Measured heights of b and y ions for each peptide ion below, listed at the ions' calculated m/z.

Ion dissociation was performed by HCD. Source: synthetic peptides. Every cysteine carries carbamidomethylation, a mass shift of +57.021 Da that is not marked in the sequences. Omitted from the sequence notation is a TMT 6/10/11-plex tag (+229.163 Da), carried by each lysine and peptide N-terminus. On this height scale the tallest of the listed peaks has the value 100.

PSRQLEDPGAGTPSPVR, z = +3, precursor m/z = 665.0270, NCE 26
{528.288, 100%} "b7(2+)"
{938.505, 20%} "y10"
{175.119, 3%} "y1"
{470.774, 3%} "b6(2+)"
{719.878, 3%} "b12(2+)"
{469.756, 2%} "y10(2+)"
{555.325, 2%} "y5"
{640.843, 2%} "b10(2+)"
{605.325, 1%} "b9(2+)"
{713.394, 1%} "y7"
{811.920, 1%} "b14(2+)"
{909.981, 1%} "b16(2+)"

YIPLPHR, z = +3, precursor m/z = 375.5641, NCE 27
{506.318, 100%} "b2"
{409.231, 85%} "y3"
{205.119, 14%} "y3(2+)"
{393.234, 14%} "b1"
{175.119, 13%} "y1"
{312.178, 7%} "y2"
{619.367, 4%} "y5"
{716.454, 4%} "b4"
{522.315, 3%} "y4"
{310.187, 1%} "y5(2+)"
{603.370, 1%} "b3"

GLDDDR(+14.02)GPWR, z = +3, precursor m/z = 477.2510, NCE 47
{175.119, 100%} "y1"
{515.273, 68%} "y4"
{287.192, 35%} "b1"
{630.330, 33%} "b4"
{400.276, 27%} "b2"
{458.251, 25%} "y3"
{343.198, 24%} "y5(2+)"
{400.712, 18%} "y6(2+)"
{361.198, 13%} "y2"
{745.357, 12%} "b5"

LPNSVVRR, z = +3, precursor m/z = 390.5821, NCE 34
{308.698, 100%} "y5(2+)"
{343.254, 62%} "b1"
{175.119, 60%} "y1"
{414.246, 23%} "y7(2+)"
{430.288, 11%} "y3"
{554.350, 9%} "b3"
{641.382, 7%} "b4"
{265.182, 6%} "y4(2+)"
{498.314, 5%} "b7(2+)"
{529.357, 4%} "y4"
{616.389, 4%} "y5"
{215.648, 3%} "y3(2+)"
{331.220, 3%} "y2"

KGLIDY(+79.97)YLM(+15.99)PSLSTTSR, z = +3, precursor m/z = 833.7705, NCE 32
{848.447, 100%} "y8"
{493.326, 91%} "b5(2+)"
{752.914, 77%} "b8(2+)"
{696.372, 69%} "b7(2+)"
{826.432, 57%} "b9(2+)"
{614.841, 35%} "b6(2+)"
{435.812, 29%} "b4(2+)"
{379.270, 26%} "b3(2+)"
{424.727, 13%} "y8(2+)"
{551.278, 13%} "y5"
{995.483, 12%} "y9"
{751.394, 9%} "y7"
{175.119, 8%} "y1"
{498.245, 7%} "y9(2+)"
{664.362, 6%} "y6"
{1108.567, 6%} "y10"
{294.218, 5%} "b1(2+)"
{322.728, 5%} "b2(2+)"
{464.246, 5%} "y4"
{757.534, 4%} "b3"
{870.618, 4%} "b4"
{1514.660, 4%} "y12"
{262.151, 3%} "y2"
{363.199, 3%} "y3"
{587.428, 3%} "b1"
{985.645, 3%} "b5"
{1504.822, 3%} "b8"
{1228.674, 2%} "b6"
{1271.630, 2%} "y11"
{1391.738, 2%} "b7"
{1629.687, 2%} "y13"
{644.450, 1%} "b2"